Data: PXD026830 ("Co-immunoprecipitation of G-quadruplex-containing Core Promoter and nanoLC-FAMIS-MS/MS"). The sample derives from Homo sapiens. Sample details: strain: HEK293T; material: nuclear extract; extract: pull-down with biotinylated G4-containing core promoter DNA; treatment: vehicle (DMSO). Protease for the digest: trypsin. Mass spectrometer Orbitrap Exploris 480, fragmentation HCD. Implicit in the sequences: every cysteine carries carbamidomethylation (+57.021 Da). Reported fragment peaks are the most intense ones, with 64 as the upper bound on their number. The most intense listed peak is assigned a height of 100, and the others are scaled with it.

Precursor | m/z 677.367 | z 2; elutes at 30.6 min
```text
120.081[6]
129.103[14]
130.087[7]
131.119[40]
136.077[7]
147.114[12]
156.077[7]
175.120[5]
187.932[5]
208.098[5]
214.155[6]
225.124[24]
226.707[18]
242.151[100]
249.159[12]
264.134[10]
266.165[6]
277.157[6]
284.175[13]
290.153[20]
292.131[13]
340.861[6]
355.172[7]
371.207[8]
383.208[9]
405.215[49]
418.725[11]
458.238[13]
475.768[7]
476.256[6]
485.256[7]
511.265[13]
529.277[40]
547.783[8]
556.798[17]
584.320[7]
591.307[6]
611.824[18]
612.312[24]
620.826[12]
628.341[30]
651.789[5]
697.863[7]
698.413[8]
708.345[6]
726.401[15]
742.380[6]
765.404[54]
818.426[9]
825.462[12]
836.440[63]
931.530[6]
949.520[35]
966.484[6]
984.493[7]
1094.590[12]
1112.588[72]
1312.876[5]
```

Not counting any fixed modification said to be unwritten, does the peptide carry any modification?
Nope.

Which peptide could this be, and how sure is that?
IQYLAHVASSHK
Estimated confidence: 0.99

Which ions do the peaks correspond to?
y1-H2O: 129.103
y1-NH3: 130.087
imm(Y): 136.077
y1: 147.114
a2: 214.155
b2-NH3: 225.124
b2: 242.151
internal YL-CO: 249.159
internal QY-CO: 264.134
internal YL: 277.157
y2: 284.175
internal QY: 292.131
y3: 371.207
y7(2+): 383.208
b3: 405.215
y8(2+): 418.725
y4: 458.238
internal YLAH: 485.256
y5-H2O: 511.265
y5: 529.277
y10-H2O(2+): 547.783
y10(2+): 556.798
y11-H2O(2+): 611.824
y11-NH3(2+): 612.312
y11(2+): 620.826
y6: 628.341
b6: 726.401
y7: 765.404
y8-H2O: 818.426
b7: 825.462
y8: 836.440
y9: 949.520
y10-H2O: 1094.590
y10: 1112.588

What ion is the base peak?
The ion b2 accounts for m/z 242.151: the first 2 residues (IQ), charge 1+.

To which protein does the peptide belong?
Myosin-10 (MYH10, P35580), residues 192 to 203.

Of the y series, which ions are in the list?
y1, y2, y3, y4, y5, y6, y7, y8, y9, y10 and y11.